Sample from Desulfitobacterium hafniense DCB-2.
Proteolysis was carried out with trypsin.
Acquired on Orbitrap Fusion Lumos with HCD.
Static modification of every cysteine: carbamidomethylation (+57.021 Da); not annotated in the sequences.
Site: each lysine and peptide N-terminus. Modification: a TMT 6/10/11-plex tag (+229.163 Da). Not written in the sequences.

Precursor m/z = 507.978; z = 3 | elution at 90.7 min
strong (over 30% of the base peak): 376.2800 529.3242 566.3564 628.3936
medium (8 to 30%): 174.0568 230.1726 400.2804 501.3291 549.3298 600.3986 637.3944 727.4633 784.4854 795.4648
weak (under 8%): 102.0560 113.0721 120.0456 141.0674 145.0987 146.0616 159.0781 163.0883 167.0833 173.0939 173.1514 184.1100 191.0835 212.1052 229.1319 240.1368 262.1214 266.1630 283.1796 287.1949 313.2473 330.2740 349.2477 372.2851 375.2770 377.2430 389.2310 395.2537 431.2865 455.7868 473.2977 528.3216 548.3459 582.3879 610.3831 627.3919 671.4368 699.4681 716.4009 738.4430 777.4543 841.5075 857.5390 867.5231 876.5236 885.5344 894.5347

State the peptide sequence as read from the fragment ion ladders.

The neutral mass calculated from the precursor m/z 507.978 and charge 3+ is 1520.912 Da.

Reading the y ions from the C-terminus, with water plus a proton (19.018) as the start:
y1 376.2800: +357.2622 = K(+229.16)
y2 566.3564: +190.0764 = W(+3.99)
y3 637.3944: +71.0380 = A
y4 738.4430: +101.0486 = T
y5 795.4648: +57.0218 = G
y6 894.5347: +99.0699 = V
End of the y ladder to MH+: 627.38 = unidentified residues

b ladder from the N-terminus, baseline proton = 1.007:
b1 287.1949: +286.1876 = G with the terminal +229.16
b2 400.2804: +113.0855 = L/I
b3 529.3242: +129.0438 = E
b4 628.3936: +99.0694 = V
b5 727.4633: +99.0697 = V
b6 784.4854: +57.0221 = G
b7 885.5344: +101.0490 = T
Gap from the last b ion to MH+ - H2O: 618.37 = unidentified residues

The peptide that matches is GIEVVGTAW[Trp->Kynurenin]K, with a calculated mass of 1520.897 Da. Telling L from I takes more than these masses.

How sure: fairly high, 90%
Peak labels: 102.0560: imm E, 141.0674: GT-H2O internal, 145.0987: TA-CO internal, 159.0781: GT internal, 173.0939: TA internal, 230.1726: cleaved tag, 262.1214: AW[Trp->Kynurenin] internal, 287.1949: b1, 372.2851: a2, 376.2800: y1, 389.2310: y5-H2O++, 400.2804: b2, 501.3291: a3, 529.3242: b3, 548.3459: y2-H2O, 549.3298: y2-NH3, 566.3564: y2, 600.3986: a4, 610.3831: b4-H2O, 628.3936: b4, 637.3944: y3, 699.4681: a5, 727.4633: b5, 738.4430: y4, 777.4543: y5-H2O, 784.4854: b6, 795.4648: y5, 857.5390: a7, 867.5231: b7-H2O, 876.5236: y6-H2O, 885.5344: b7, 894.5347: y6